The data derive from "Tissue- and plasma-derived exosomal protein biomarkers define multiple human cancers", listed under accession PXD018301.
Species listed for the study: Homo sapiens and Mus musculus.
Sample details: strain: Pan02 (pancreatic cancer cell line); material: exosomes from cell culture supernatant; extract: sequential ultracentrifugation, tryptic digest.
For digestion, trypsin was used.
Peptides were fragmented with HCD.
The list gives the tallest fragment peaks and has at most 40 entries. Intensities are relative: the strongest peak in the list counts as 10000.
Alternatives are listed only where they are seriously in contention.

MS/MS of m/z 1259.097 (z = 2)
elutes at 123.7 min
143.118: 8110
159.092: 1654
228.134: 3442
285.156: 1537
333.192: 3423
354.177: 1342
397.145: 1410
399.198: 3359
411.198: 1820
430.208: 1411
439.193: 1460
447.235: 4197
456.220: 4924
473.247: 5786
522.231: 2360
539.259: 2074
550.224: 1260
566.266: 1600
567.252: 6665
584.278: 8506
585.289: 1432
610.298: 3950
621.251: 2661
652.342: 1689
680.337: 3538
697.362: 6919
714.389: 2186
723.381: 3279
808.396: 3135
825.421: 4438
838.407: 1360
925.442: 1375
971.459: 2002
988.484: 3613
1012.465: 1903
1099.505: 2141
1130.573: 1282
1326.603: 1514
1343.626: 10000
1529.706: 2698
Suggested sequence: [+57.0215]-LGGNGQLQYWPFSSSDLYNWK - 0.55
Precursor neutral mass: 2516.179 Da
Peak identities: y2 +WK 333.192; y3 +N 447.235; y4 +Y 610.298; y5 +L 723.381; y6 +D 838.407; y7 +S 925.442; y8 +S 1012.465; y9 +S 1099.505; y11 +PF 1343.626; y12 +W 1529.706; b2 +[+57.0215]-LG 228.134; b3 +G 285.156; b4 +N 399.198; b5 +G 456.220; b6 +Q 584.278; b7 +L 697.362; b8 +Q 825.421; b9 +Y 988.484; y3-17 430.208; y11-17 1326.603; b5-17 439.193; b6-18 566.266; b6-17 567.252; b7-17 680.337; b8-17 808.396; b9-17 971.459; a1 143.118; int PFSSSD 621.251; imm. W 159.092